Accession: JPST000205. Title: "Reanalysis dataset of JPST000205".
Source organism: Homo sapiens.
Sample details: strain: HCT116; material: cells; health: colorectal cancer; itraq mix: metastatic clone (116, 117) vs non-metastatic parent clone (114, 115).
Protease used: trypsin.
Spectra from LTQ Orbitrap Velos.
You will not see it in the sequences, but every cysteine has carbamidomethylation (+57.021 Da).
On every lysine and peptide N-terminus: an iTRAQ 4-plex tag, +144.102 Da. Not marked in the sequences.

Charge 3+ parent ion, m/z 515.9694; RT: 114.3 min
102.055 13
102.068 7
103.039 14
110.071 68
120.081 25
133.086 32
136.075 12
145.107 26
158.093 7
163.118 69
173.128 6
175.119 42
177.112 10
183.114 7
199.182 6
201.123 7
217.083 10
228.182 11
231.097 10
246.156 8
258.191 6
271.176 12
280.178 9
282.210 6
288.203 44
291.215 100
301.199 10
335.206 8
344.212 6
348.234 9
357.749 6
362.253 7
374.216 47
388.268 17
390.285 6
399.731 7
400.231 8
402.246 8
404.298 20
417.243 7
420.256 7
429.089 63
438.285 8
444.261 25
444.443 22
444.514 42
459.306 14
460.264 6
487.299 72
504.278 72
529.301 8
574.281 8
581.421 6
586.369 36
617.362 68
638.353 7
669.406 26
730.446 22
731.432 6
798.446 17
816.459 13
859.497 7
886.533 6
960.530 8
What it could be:
1. TQIVTEIISEIR (confidence 99%)
Elemental formula: C65[13C]3H120N17[15N]O22
Calculated monoisotopic mass: 1544.8896 Da
Source protein: Condensin complex subunit 3 (NCAPG, Q9BPX3)
Measured neutral mass: 1544.886 Da
Assignments:
102.055 13 imm E
102.068 7 ?
103.039 14 ?
110.071 68 ?
120.081 25 ?
133.086 32 ?
136.075 12 ?
145.107 26 ?
158.093 7 y1-NH3+
163.118 69 ?
173.128 6 int VT-CO
175.119 42 y1+
177.112 10 ?
183.114 7 int VT-H2O
199.182 6 ?
201.123 7 int VT
217.083 10 int SE
228.182 11 ?
231.097 10 int TE
246.156 8 b1+
258.191 6 ?
271.176 12 y2-NH3+
280.178 9 ?
282.210 6 ?
288.203 44 y2+
291.215 100 ?
301.199 10 ?
335.206 8 ?
344.212 6 ?
348.234 9 ?
357.749 6 ?
362.253 7 ?
374.216 47 b2+
388.268 17 ?
390.285 6 ?
399.731 7 ?
400.231 8 ?
402.246 8 ?
404.298 20 ?
417.243 7 y3+
420.256 7 ?
429.089 63 ?
438.285 8 ?
444.261 25 ?
444.443 22 ?
444.514 42 ?
459.306 14 a3+
460.264 6 ?
487.299 72 b3+
504.278 72 y4+
529.301 8 ?
574.281 8 ?
581.421 6 ?
586.369 36 b4+
617.362 68 y5+
638.353 7 ?
669.406 26 b5-H2O+
730.446 22 y6+
731.432 6 ?
798.446 17 b6-H2O+
816.459 13 b6+
859.497 7 y7+
886.533 6 ?
960.530 8 y8+